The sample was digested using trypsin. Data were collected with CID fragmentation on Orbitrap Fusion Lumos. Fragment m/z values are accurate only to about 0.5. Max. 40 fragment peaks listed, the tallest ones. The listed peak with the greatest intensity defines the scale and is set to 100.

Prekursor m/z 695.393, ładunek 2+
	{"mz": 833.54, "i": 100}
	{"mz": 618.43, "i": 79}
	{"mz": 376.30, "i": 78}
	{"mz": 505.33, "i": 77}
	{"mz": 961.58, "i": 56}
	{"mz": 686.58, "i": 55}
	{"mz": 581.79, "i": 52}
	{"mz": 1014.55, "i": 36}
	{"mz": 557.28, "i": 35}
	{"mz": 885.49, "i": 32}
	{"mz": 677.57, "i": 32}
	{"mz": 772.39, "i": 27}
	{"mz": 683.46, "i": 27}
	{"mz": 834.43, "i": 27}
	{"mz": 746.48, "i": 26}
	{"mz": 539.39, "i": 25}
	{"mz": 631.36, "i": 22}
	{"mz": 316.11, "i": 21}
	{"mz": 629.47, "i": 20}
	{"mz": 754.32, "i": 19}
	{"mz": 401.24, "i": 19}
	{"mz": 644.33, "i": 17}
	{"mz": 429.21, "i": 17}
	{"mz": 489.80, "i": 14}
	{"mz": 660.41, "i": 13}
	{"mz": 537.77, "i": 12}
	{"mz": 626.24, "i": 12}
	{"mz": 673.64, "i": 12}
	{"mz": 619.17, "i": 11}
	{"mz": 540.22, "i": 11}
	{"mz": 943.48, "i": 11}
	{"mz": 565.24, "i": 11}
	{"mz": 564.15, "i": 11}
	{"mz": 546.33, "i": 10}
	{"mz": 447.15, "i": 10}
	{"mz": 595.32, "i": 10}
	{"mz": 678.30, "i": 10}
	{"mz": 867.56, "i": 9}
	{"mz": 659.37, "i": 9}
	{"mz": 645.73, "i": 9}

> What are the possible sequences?
ISDIQSQLEK[+229.1629] [secure, 99%]

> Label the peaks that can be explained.
833.54 = y5; 618.43 = y3; 376.30 = y1; 505.33 = y2; 961.58 = y6; 686.58 = p-H2O++; 1014.55 = b9; 557.28 = b5; 885.49 = b8; 772.39 = b7; 834.43 = y5 M+1; 746.48 = y4; 539.39 = b5-H2O; 316.11 = b3; 754.32 = b7-H2O; 401.24 = a4; 644.33 = b6; 429.21 = b4; 537.77 = y7++; 626.24 = b6-H2O; 540.22 = b5-H2O M+1; 595.32 = y8++; 867.56 = b8-H2O

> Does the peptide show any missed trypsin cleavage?
Count: 0.

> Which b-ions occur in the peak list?
b3, b4, b5, b6, b7, b8 and b9.